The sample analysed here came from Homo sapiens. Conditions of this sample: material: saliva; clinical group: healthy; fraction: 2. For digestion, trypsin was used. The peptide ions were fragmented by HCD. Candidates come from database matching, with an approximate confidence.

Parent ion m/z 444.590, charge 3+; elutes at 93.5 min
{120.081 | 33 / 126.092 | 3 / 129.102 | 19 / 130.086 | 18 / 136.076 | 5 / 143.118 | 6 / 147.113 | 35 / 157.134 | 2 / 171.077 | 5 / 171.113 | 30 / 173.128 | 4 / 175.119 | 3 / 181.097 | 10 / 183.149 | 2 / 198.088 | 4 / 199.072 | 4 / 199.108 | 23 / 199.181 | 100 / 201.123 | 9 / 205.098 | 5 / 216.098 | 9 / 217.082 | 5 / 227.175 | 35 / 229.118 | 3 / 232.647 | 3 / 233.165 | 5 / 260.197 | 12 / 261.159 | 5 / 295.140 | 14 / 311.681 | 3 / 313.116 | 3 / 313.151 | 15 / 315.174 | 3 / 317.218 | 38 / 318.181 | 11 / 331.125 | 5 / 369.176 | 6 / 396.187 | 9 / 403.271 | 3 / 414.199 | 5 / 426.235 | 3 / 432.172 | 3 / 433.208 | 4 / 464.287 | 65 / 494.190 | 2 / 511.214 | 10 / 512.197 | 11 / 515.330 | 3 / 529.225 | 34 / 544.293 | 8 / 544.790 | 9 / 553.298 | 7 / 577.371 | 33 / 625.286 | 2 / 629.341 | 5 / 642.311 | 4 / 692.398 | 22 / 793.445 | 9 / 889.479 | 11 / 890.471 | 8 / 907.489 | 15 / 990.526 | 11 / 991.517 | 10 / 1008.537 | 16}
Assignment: LLPTNTDIFGLK [high, 99%]
Share of listed intensity explained: 89%; Bonds covered: 10 of 11; Organism: Homo sapiens; Precursor neutral mass: 1330.748 Da; Stretches of unproven order: none
Assigned peaks:
ion	m/z
imm F	120.081
y1-H2O+	129.102
y1-NH3+	130.086
int. GL-CO	143.118
y1+	147.113
int. GL	171.113
int. PT-H2O	181.097
int. TN-H2O	198.088
int. TD-H2O	199.072
int. PT	199.108
a2+	199.181
int. DI-CO	201.123
int. FG	205.098
int. TN	216.098
int. TD	217.082
b2+	227.175
int. DI	229.118
y4++	232.647
int. IF-CO	233.165
y2+	260.197
int. IF	261.159
int. PTN-H2O	295.140
int. NTD-H2O	313.116
int. PTN	313.151
y3+	317.218
int. IFG	318.181
int. NTD	331.125
int. PTNT	414.199
int. LPTN	426.235
int. TNTD	432.172
int. DIFG	433.208
y4+	464.287
int. PTNTD	529.225
y10-H2O++	544.293
y10-NH3++	544.790
y10++	553.298
y5+	577.371
int. PTNTDI	642.311
y6+	692.398
y7+	793.445
y8-H2O+	889.479
y8+	907.489
y9-H2O+	990.526
y9-NH3+	991.517
y9+	1008.537